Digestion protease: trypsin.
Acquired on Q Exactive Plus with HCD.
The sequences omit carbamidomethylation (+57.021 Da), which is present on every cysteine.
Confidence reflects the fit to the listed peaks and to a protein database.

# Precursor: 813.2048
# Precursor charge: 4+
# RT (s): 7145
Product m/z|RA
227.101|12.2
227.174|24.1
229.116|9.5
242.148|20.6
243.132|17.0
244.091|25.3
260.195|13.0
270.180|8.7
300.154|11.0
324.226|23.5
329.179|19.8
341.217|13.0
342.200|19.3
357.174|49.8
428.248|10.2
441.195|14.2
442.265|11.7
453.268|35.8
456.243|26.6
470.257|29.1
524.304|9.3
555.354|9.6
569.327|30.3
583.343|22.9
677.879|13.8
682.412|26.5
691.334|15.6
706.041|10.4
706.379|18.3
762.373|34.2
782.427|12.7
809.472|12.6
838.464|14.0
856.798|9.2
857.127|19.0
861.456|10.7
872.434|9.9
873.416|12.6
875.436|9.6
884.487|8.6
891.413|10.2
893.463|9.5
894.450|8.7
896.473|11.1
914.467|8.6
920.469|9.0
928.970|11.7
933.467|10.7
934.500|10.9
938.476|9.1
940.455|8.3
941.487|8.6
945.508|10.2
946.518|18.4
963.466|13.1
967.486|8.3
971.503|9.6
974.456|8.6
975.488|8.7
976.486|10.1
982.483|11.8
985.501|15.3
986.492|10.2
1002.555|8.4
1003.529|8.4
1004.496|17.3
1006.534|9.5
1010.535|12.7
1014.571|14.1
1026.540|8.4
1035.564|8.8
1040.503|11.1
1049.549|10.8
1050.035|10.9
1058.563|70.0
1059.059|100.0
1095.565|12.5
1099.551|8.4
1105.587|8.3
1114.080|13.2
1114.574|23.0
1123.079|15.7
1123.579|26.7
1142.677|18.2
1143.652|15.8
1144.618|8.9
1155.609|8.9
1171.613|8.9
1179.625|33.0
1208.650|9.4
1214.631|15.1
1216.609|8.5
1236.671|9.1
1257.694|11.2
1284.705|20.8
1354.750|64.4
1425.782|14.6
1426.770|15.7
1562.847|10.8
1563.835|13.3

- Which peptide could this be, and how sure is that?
  ILDAGLVPIIEPEVDIHAPDKAEAEQLLLK, 99%

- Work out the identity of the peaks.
  1059.059 -> y19^2 13C; 1058.563 -> y19^2; 1354.750 -> y12; 357.174 -> int LDAG; 453.268 -> int PIIE; 1179.625 -> y21^2; 470.257 -> b5; 1123.579 -> y20^2 13C; 682.412 -> b7; 244.091 -> int DAG; 227.174 -> b2; 324.226 -> int PII; 1114.574 -> y20-NH3^2; 583.343 -> b6; 1284.705 -> y23^2; 242.148 -> int AGL; 329.179 -> int KAE; 342.200 -> b3; 857.127 -> y23^3 13C; 946.518 -> y26^3; 706.379 -> y19^3 13C; 1142.677 -> y10; 1123.079 -> y20^2; 691.334 -> int PEVDIH; 1425.782 -> y13; 441.195 -> int PEVD; 1014.571 -> y9; 838.464 -> y15^2; 677.879 -> y12^2; 1114.080 -> y20-H2O^2; 260.195 -> y2; 341.217 -> int AGLV; 442.265 -> a5; 1257.694 -> y11; 300.154 -> int LDA; 1050.035 -> y19-NH3^2; 1562.847 -> y14; 1049.549 -> y19-H2O^2; 706.041 -> y19^3; 945.508 -> y17^2; 856.798 -> y23^3; 270.180 -> int GLV